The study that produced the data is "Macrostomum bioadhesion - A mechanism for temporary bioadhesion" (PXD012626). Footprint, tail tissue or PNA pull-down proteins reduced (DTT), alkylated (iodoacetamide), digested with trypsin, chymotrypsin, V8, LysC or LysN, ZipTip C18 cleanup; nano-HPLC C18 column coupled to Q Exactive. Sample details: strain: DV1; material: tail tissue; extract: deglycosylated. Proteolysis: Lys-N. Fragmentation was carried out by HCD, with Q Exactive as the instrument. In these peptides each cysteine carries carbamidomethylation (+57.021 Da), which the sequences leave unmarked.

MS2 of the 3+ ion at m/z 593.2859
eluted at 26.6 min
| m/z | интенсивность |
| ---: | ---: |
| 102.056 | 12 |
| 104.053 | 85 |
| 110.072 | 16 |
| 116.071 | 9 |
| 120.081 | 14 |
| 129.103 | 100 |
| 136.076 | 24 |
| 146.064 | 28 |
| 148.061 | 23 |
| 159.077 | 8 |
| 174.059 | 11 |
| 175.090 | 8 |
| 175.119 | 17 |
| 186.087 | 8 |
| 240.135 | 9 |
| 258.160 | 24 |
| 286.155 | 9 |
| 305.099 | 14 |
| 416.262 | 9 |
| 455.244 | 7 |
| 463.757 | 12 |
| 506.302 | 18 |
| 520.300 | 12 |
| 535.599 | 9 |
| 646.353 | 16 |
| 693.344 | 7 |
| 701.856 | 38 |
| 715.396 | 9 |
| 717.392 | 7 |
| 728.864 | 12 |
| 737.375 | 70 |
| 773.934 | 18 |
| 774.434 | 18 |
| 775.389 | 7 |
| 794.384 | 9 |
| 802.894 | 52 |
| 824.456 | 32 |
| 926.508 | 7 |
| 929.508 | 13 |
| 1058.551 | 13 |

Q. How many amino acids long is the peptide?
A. 15 amino acid residues.

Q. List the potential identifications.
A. [Acetyl]-MMAGNRGDKETEQLR (0.99)

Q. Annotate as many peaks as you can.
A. 102.06 = immonium E | 104.05 = immonium M | 146.06 = a1 | 174.06 = b1 | 175.12 = y1 | 305.10 = b2 | 416.26 = y3 | 535.60 = y14+++ | 646.35 = y5 | 693.34 = y12-NH3++ | 701.86 = y12++ | 728.86 = y13-NH3++ | 737.38 = y13++ | 775.39 = y6 | 794.38 = y14-NH3++ | 802.89 = y14++